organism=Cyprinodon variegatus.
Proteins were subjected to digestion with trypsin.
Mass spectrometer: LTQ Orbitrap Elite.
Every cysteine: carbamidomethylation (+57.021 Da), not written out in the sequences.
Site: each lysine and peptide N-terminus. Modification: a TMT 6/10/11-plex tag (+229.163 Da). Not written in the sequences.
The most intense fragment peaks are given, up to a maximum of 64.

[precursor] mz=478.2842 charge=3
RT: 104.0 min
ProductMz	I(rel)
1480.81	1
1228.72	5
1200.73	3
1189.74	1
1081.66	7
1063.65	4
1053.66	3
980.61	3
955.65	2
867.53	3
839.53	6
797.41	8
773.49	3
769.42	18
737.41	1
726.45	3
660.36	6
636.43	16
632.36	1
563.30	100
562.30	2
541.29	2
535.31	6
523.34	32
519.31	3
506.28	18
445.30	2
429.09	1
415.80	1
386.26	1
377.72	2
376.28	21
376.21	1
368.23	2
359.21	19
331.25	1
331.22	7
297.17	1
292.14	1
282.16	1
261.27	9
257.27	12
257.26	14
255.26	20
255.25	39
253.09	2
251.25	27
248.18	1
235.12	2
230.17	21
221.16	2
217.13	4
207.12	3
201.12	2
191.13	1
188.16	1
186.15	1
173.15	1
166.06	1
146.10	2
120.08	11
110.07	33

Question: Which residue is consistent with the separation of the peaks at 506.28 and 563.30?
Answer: Subtraction gives 57.02, which matches the residue mass of glycine (G) (57.02).

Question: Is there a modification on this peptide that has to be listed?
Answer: No modifications to list.

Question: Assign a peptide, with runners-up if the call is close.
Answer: EFGPHLFK, high, 99%

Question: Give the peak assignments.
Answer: {"b3": 563.30, "imm(H)": 110.07, "y2": 523.34, "tag ion": 230.17, "y1": 376.28, "b1": 359.21, "a5": 769.42, "b2": 506.28, "y3": 636.43, "imm(F)": 120.08, "b5": 797.41, "a1": 331.22, "a3": 535.31, "b4": 660.36, "int(PH-CO)": 207.12, "y4": 773.49, "int(PH)": 235.12, "int(GPH)": 292.14, "a4": 632.36}
Likely interfering peptide: GDRPVILTFHDIGLNHK, charge 5, m/z 478.88; its peaks: b6 867.53, b7 980.61, b8 1081.66, b9 1228.72, b11 1480.81